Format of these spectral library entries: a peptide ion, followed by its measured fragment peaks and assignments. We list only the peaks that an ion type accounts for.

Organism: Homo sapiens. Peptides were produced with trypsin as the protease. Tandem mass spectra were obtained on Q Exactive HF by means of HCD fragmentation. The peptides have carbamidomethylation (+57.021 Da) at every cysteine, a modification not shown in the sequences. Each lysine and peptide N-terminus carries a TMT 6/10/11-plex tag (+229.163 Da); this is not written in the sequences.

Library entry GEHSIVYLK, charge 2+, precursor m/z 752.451
110.072 22 immonium H
136.076 6 immonium Y
225.098 8 int HS
230.170 100 whole tag
249.098 2 int EH-H2O
259.197 4 a(1)
267.109 3 int EH
287.192 15 b(1)
300.192 5 int SIV
311.661 3 b(4)-H2O++
320.666 8 b(4)++
336.130 3 int EHS-H2O
338.182 4 int HSI
354.141 2 int EHS
376.276 50 y(1)
388.239 31 a(2)
416.234 52 b(2)
437.251 4 int HSIV
489.360 34 y(2)
525.298 24 a(3)
553.293 32 b(3)
612.331 21 a(4)
622.315 19 b(4)-H2O
640.325 70 b(4)
652.423 42 y(3)
735.398 15 b(5)-H2O
743.444 5 p-H2O++
824.483 10 a(6)
834.465 4 b(6)-H2O
852.478 47 b(6)
864.575 12 y(5)
951.607 18 y(6)
987.546 8 a(7)
997.533 2 b(7)-H2O
1015.541 23 b(7)
1088.666 7 y(7)
1100.635 3 a(8)
1128.625 8 b(8)
Certainty: 99%

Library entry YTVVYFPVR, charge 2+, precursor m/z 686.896
112.087 8 immonium R-NH3
120.081 39 immonium F
136.076 47 immonium Y
157.108 2 y(1)-H2O
158.092 11 y(1)-NH3
169.134 33 int PV-CO
173.129 5 int TV-CO
175.119 61 y(1)
197.129 23 int PV
199.144 4 int VV
201.123 9 int TV
230.170 100 whole tag
235.144 3 int VY-CO
245.128 5 int FP
257.161 10 y(2)-NH3
263.139 6 int VY
283.144 3 int YF-CO
300.192 11 int TVV
311.139 3 int YF
344.197 2 int FPV
353.229 2 y(3)-H2O
354.214 41 y(3)-NH3
365.239 23 a(1)
371.240 23 y(3)
393.234 25 b(1)
463.256 6 int TVVY
466.287 8 a(2)
476.271 4 b(2)-H2O
494.281 36 b(2)
501.282 12 y(4)-NH3
518.309 10 y(4)
565.355 13 a(3)
575.339 8 b(3)-H2O
593.350 64 b(3)
664.346 2 y(5)-NH3
664.423 7 a(4)
677.891 2 p-H2O++
681.372 10 y(5)
692.418 95 b(4)
780.441 11 y(6)
827.486 13 a(5)
855.481 49 b(5)
879.508 14 y(7)
974.555 4 a(6)
980.557 21 y(8)
1002.549 14 b(6)
Certainty: 99%

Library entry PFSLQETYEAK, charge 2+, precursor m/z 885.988
120.081 2 immonium F
136.076 6 immonium Y
230.170 100 whole tag
258.109 2 int QE
376.276 32 y(1)
446.296 14 a(2)
447.313 19 y(2)
474.291 16 b(2)
533.329 8 a(3)
543.313 6 b(3)-H2O
558.346 2 y(3)-H2O
561.324 27 b(3)
576.356 8 y(3)
646.412 8 a(4)
656.396 4 b(4)-H2O
674.407 13 b(4)
739.418 7 y(4)
774.471 3 a(5)
802.466 12 b(5)
840.466 10 y(5)
903.514 3 a(6)
931.509 15 b(6)
951.496 2 y(6)-H2O
969.509 6 y(6)
1004.563 2 a(7)
1014.545 3 b(7)-H2O
1032.556 8 b(7)
1079.560 2 y(7)-H2O
1080.541 3 y(7)-NH3
1097.567 5 y(7)
1167.622 2 a(8)
1177.611 2 b(8)-H2O
1195.620 3 b(8)
1210.651 3 y(8)
1296.670 2 a(9)
1297.684 5 y(9)
1324.663 6 b(9)
1395.697 3 b(10)
Certainty: 99%